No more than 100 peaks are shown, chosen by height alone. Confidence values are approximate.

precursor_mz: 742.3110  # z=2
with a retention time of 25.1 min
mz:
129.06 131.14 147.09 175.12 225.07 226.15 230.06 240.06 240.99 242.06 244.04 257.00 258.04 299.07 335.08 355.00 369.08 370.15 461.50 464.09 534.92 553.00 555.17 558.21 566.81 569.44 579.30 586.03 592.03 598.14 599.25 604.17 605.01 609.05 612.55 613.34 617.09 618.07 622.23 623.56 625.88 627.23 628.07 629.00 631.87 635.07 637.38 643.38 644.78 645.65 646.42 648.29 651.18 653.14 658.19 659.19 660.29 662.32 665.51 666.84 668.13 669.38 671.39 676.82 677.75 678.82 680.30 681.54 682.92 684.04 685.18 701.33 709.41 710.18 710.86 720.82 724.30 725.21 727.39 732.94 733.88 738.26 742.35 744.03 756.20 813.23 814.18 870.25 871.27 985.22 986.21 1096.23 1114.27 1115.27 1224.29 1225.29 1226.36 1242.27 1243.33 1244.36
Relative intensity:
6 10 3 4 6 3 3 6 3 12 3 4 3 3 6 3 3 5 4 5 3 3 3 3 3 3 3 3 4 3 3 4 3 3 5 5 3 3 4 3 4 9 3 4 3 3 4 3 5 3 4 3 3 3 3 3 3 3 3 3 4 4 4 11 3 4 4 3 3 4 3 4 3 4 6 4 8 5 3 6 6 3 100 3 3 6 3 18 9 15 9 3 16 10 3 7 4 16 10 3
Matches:
* IQQEDGGEYEC(cam)R (0.99)
Precursor mass error: +2.0 ppm
Bonds covered: 10 of 11
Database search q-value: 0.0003
Taxon: Exaiptasia diaphana
Neutral mass: 1482.607 Da
Order not shown by the fragments: I1-Q2
Peak assignments: 175.12 [y1+] | 225.07 [b2-NH3+] | 242.06 [b2+] | 335.08 [y2+] | 370.15 [b3+] | 464.09 [y3+] | 627.23 [y4+] | 628.07 [y4+ isotope] | 653.14 [b6-H2O+] | 710.18 [b7-H2O+] | 732.94 [precursor-H2O++] | 756.20 [y5+] | 813.23 [y6+] | 814.18 [y6+ isotope] | 870.25 [y7+] | 871.27 [y7+ isotope] | 985.22 [y8+] | 986.21 [y8+ isotope] | 1114.27 [y9+] | 1115.27 [y9+ isotope] | 1242.27 [y10+] | 1243.33 [y10+ isotope]

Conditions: Species sampled: Exaiptasia diaphana. Sample details: material: host tissue fraction (symbionts removed). Peptides were generated by digestion with trypsin. Spectra were acquired by HCD fragmentation; the instrument was Orbitrap Fusion Lumos. MS2 resolution: low (0.5 m/z tolerance).